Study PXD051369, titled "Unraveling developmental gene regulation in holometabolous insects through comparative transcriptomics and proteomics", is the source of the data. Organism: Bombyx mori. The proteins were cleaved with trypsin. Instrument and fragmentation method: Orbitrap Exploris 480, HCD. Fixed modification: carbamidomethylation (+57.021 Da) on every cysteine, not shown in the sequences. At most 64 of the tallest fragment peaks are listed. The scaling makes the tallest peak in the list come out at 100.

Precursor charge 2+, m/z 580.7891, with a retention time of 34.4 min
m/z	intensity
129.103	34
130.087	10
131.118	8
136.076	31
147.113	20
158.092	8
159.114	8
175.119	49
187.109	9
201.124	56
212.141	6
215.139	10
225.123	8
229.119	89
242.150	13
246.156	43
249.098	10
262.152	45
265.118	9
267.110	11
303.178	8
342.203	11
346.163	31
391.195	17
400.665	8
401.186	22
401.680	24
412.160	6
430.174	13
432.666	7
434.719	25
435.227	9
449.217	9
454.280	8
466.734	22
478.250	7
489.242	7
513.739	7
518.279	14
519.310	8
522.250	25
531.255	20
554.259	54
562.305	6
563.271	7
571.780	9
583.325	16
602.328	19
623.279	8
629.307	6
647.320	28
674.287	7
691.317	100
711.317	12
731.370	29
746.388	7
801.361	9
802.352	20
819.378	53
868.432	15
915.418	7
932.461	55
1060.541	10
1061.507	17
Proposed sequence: VELQHYESR (confidence 0.99)
Monoisotopic mass: 1159.5622 Da; Error: +1.3 ppm; Bonds covered: 8 of 8; Neutral mass: 1159.564 Da
Peak annotations:
129.103	34	unknown
130.087	10	unknown
131.118	8	unknown
136.076	31	imm Y
147.113	20	unknown
158.092	8	y1-NH3
159.114	8	unknown
175.119	49	y1
187.109	9	unknown
201.124	56	a2
212.141	6	unknown
215.139	10	unknown
225.123	8	unknown
229.119	89	b2
242.150	13	int LQ
246.156	43	unknown
249.098	10	unknown
262.152	45	y2
265.118	9	unknown
267.110	11	unknown
303.178	8	unknown
342.203	11	b3
346.163	31	y5(2+)
391.195	17	y3
400.665	8	unknown
401.186	22	y6-H2O(2+)
401.680	24	y6-NH3(2+)
412.160	6	int HYE-H2O
430.174	13	int HYE
432.666	7	unknown
434.719	25	unknown
435.227	9	unknown
449.217	9	unknown
454.280	8	unknown
466.734	22	y7(2+)
478.250	7	unknown
489.242	7	unknown
513.739	7	unknown
518.279	14	unknown
519.310	8	unknown
522.250	25	y8-H2O(2+)
531.255	20	y8(2+)
554.259	54	y4
562.305	6	unknown
563.271	7	unknown
571.780	9	precursor-H2O(2+)
583.325	16	unknown
602.328	19	unknown
623.279	8	unknown
629.307	6	unknown
647.320	28	unknown
674.287	7	y5-NH3
691.317	100	y5
711.317	12	unknown
731.370	29	unknown
746.388	7	unknown
801.361	9	y6-H2O
802.352	20	y6-NH3
819.378	53	y6
868.432	15	unknown
915.418	7	unknown
932.461	55	y7
1060.541	10	unknown
1061.507	17	y8